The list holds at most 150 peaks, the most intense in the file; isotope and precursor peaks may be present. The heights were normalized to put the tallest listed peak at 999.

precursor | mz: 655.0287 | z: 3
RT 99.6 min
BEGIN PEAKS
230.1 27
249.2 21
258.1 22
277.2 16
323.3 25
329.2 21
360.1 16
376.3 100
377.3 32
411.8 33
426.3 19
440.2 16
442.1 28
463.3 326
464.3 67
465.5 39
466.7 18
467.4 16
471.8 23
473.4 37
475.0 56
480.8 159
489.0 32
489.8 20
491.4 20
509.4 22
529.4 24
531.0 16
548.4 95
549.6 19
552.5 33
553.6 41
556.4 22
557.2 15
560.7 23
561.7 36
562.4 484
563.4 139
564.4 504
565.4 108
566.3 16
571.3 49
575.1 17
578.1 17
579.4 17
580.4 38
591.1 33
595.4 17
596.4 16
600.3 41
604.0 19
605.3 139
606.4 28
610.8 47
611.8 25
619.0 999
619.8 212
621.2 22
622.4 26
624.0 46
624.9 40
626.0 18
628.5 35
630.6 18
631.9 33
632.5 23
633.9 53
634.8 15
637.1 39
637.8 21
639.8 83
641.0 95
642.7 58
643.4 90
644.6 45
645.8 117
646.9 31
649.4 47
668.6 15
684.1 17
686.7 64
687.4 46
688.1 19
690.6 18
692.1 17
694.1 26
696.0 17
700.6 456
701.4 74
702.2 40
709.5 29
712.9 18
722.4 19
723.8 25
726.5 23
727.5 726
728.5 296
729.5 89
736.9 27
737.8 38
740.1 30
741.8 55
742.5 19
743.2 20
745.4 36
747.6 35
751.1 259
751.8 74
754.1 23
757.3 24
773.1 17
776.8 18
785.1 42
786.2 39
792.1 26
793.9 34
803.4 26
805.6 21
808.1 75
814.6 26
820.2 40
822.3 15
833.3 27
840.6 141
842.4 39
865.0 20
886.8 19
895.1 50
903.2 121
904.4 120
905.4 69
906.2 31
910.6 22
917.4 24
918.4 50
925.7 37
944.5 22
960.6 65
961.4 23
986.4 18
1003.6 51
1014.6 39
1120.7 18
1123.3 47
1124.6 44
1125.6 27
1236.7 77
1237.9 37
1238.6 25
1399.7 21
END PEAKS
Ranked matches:
- (+229.16)-REMVSQYLYTSK(+229.16) (0.99)
Modified residues: a TMT 6/10/11-plex tag on the N-terminus and a TMT 6/10/11-plex tag on K12
Elemental formula: C82[13C]8H145N19[15N]2O25S
Calculated mass: 1962.0650 Da
Precursor error: -0.4 ppm
Intensity explained: 51%
Cleavages seen: 7 of 11
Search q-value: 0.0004
Protein: Protein diaphanous homolog 1 (DIAPH1, O60610)
Location: 122-133
Species: Homo sapiens
Marked peaks: y1 376.3; y1 iso1 377.3; y2 463.3; y2 iso1 464.3; b6²⁺ 480.8; b7²⁺ 562.4; y3 564.4; y3 iso1 565.4; b8²⁺ 619.0; b9²⁺ 700.6; y4 727.5; y4 iso1 728.5; b4 745.4; b10²⁺ 751.1; y5 840.6; b6 960.6; y6 1003.6; b8 1236.7; b8 iso1 1237.9; b9 1399.7

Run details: The sample under study is from Homo sapiens. On-bead tryptic digestion of proximity-labeled proteins, TMT 11-plex labeling, high-pH reversed-phase fractionation into eight fractions; nanoLC C18 50 cm, Orbitrap Fusion with multinotch SPS-MS3 quantitation. The digestion used trypsin. Precursors were fragmented using CID; instrument: Orbitrap Fusion. Expect fragment mass errors of up to 0.5 m/z.